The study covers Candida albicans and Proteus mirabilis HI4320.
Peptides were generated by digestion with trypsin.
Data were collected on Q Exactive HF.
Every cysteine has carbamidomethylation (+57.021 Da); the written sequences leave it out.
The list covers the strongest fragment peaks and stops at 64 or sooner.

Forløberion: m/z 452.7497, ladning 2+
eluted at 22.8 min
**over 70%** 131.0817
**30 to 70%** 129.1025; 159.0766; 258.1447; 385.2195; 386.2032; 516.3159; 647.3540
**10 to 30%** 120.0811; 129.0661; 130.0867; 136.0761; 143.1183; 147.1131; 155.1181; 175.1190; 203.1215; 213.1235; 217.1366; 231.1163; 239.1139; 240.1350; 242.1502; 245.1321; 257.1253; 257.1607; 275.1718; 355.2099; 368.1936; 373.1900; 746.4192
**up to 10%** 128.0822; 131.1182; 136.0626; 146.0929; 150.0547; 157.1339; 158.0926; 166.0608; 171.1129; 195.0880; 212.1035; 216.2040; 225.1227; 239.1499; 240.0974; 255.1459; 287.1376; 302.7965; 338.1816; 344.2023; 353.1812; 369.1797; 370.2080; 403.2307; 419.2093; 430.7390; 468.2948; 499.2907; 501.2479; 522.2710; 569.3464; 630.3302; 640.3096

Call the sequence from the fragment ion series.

The precursor is at m/z 452.7497, its charge is 2+, and its neutral mass is 903.485 Da.

For the y series, read from the C-terminus and start from water plus a proton (19.018):
y1 147.1131: +128.0953 = K
y2 275.1718: +128.0587 = Q
y3 403.2307: +128.0589 = Q
y4 516.3159: +113.0852 = L/I
y5 647.3540: +131.0381 = M
y6 746.4192: +99.0652 = V
Gap from the last y ion to MH+: 158.07 = possibly A + S, or G + T (order not shown)

b-ion series, N-terminus onward, starting at 1.007 (a proton):
b2 159.0766: +158.0693 = possibly A + S, or G + T (order not shown)
b3 258.1447: +99.0681 = V
b 630.3302: +372.1855 = an open gap
Spacing between the final b ion and MH+ minus water: 256.15 = possibly K + Q (order not shown)

Putting the steps together: (158.0693 Da)VMLQQK. This is not a full sequence. I and L are not distinguished.

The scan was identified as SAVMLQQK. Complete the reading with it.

158.0693 = SA (calculated 158.069)
Peptide mass: 903.485 Da (calculated).

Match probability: 99%
Peak identities: a2 = 131.0817, b2 = 159.0766, b3 = 258.1447, y3-17 = 386.2032, y1-18 = 129.1025, y5 = 647.3540, y3-18 = 385.2195, y4 = 516.3159, y2 = 275.1718, internal-VM-28 = 203.1215, y2-18 = 257.1607, internal-VM = 231.1163, internal-LQ = 242.1502, y1 = 147.1131, internal-ML-28 = 217.1366, internal-QQ = 257.1253, internal-AV-28 = 143.1183, y1-17 = 130.0867, internal-MLQ = 373.1900, b3-18 = 240.1350, internal-ML = 245.1321, y6 = 746.4192, y3 = 403.2307, b6 = 630.3302, internal-AV = 171.1129, internal-MLQQ = 501.2479, y4-17 = 499.2907, internal-VML = 344.2023, internal-LQQ = 370.2080